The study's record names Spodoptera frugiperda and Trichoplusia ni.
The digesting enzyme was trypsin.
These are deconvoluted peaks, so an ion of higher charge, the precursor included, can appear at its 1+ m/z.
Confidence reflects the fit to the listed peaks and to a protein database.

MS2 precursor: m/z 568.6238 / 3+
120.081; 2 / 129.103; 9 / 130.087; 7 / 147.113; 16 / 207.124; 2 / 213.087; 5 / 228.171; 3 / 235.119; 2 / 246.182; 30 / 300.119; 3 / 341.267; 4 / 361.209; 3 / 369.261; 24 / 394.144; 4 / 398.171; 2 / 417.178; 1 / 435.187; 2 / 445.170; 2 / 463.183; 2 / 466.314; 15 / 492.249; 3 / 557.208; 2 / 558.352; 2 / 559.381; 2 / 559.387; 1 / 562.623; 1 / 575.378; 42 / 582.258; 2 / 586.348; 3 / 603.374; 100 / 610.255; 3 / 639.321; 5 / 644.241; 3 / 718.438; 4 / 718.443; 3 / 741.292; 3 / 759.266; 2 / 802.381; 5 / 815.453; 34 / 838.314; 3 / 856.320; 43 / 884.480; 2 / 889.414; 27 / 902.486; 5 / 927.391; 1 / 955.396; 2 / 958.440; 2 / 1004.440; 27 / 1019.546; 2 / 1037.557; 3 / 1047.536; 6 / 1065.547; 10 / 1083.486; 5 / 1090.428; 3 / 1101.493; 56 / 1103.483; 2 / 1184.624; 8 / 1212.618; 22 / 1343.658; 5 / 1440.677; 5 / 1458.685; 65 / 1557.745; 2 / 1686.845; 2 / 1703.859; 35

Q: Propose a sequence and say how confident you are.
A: RLVPHPN(deam)SYFMDVK
Match confidence: 99%
Runners-up: none close

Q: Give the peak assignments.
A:
120.08,Imm-F
129.10,y1-H2O+
130.09,y1-NH3+
147.11,y1+
207.12,int. PH-CO
213.09,int. PN(deam)
228.17,y2-H2O+
235.12,int. PH
246.18,y2+
300.12,int. PN(deam)S
341.27,a3+
361.21,y3+
369.26,b3+
394.14,int. FMD
398.17,int. SYF
463.18,int. PN(deam)SY
466.31,b4+
492.25,y4+
557.21,int. YFMD
562.62,prec-H2O+++
575.38,a5+
586.35,b5-NH3+
603.37,b5+
610.26,int. PN(deam)SYF
639.32,y5+
741.29,int. PN(deam)SYFM
802.38,y6+
815.45,b7+
884.48,b8-H2O+
889.41,y7+
902.49,b8+
1004.44,y8+
1037.56,a9+
1047.54,b9-H2O+
1065.55,b9+
1083.49,y9-H2O+
1101.49,y9+
1184.62,a10+
1212.62,b10+
1343.66,b11+
1440.68,b12-H2O+
1458.69,b12+
1557.75,b13+
1703.86,prec+